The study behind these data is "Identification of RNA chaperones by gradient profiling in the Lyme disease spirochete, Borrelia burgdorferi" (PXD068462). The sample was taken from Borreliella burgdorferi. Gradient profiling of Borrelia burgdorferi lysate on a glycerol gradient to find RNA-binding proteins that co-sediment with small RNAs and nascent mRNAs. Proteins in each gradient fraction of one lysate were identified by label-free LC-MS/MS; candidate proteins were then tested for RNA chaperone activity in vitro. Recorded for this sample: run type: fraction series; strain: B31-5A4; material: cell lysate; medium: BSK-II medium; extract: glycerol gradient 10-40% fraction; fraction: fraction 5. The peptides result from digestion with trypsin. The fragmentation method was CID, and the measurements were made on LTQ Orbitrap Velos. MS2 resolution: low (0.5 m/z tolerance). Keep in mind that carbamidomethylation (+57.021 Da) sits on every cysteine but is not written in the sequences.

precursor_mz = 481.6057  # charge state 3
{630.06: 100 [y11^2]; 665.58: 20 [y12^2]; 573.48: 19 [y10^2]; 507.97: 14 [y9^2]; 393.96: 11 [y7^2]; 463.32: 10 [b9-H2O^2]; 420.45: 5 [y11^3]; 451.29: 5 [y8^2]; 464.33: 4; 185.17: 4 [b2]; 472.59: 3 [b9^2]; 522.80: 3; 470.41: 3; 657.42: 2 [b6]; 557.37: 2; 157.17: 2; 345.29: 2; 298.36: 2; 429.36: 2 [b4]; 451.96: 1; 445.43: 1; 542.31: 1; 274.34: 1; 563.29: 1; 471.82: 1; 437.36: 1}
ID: IALMIDTKGPEVR (high)
PTMs: none | Chemical formula: C63H111N17O19S | Matched intensity: 88% | Bond coverage: 7 of 12 | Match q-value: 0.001 | From protein: Pyruvate kinase (pyk, O51323) | Residues: 59-71 | Organism: Borreliella burgdorferi | Residues the ladder does not order: T7-G9, P10-R13